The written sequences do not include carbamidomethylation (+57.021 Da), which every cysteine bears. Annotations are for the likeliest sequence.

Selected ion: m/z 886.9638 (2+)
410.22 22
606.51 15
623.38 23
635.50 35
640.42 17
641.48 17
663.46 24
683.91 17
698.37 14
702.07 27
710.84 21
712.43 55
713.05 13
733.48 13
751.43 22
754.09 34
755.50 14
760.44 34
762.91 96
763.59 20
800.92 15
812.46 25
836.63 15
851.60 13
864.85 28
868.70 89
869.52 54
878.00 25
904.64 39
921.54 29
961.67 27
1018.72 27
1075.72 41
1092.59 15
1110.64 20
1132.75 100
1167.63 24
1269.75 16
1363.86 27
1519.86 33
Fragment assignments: y6+ = 606.51 | y7+ = 663.46 | y10+ = 904.64 | y11+ = 961.67 | y12+ = 1018.72 | y13+ = 1075.72 | y14+ = 1132.75 | y15+ = 1269.75 | y15++ = 635.50 | y16++ = 683.91 | y17++ = 712.43 | y18++ = 762.91 | y19++ = 836.63 | b6+ = 641.48 | b7+ = 698.37 | b8+ = 755.50 | b9+ = 812.46 | b13+ = 1110.64 | b14+ = 1167.63 | b16+ = 1363.86 | b18+ = 1519.86 | b18++ = 760.44 | y8-NH3+ = 733.48 | y18-H2O++ = 754.09 | b6-H2O+ = 623.38 | b13-H2O+ = 1092.59 | p-H2O++ = 878.00
Shortlist:
1. TFTGPHGGGGPGSGPVGVVK(+8) | 99%
Theoretical neutral mass: 1771.9097 Da | Error: +1.9 ppm | Bond coverage: 14 of 19 | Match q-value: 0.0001 | Protein's organism: Staphylococcus aureus | Observed mass: 1771.913 Da

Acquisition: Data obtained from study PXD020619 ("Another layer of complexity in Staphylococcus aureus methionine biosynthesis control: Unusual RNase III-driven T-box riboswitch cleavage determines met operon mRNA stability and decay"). In terms of species, the sample is from Staphylococcus aureus subsp. aureus str. Newman. Proteolysis: trypsin. Fragmentation = CID. Fragment tolerance: 0.5 m/z.